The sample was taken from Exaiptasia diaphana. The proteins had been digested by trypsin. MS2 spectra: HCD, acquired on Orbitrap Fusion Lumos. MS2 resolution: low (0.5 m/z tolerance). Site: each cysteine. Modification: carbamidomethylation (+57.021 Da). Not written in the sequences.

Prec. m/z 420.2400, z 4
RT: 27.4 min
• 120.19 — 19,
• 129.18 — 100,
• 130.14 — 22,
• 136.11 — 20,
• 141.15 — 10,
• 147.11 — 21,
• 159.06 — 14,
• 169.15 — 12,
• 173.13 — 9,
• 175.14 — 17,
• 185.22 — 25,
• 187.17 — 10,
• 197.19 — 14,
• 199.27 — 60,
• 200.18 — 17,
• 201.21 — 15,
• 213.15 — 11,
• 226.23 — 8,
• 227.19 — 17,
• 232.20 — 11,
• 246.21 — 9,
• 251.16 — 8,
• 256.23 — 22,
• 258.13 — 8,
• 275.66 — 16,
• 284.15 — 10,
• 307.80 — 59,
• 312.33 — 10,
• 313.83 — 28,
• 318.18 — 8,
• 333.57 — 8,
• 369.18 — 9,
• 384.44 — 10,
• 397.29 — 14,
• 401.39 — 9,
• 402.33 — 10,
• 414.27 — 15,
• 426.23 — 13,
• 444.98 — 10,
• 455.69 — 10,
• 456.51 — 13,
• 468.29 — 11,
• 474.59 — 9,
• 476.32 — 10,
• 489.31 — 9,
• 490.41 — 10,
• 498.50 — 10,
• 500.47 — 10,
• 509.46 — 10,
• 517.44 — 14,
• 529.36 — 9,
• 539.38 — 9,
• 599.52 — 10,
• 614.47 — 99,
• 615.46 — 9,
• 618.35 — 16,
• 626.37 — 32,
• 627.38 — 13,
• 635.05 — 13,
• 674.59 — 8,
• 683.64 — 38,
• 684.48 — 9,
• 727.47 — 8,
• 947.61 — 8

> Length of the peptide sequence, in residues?
The peptide is 15 residues long.

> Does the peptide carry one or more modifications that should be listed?
Nope.

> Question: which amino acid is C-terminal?
Residue: lysine (K).

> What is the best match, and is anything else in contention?
1. LAKPASYDTIKETIK (0.99)

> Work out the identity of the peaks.
  129.18 y1-H2O
  683.64 y12^2+
  185.22 b2
  147.11 y1
  136.11 immonium Y
  618.35 y5
  635.05 y11^2+
  490.41 y4
  599.52 y10^2+
  474.59 y8^2+ or b9^2+
  947.61 y8 or b9
  674.59 y12-H2O^2+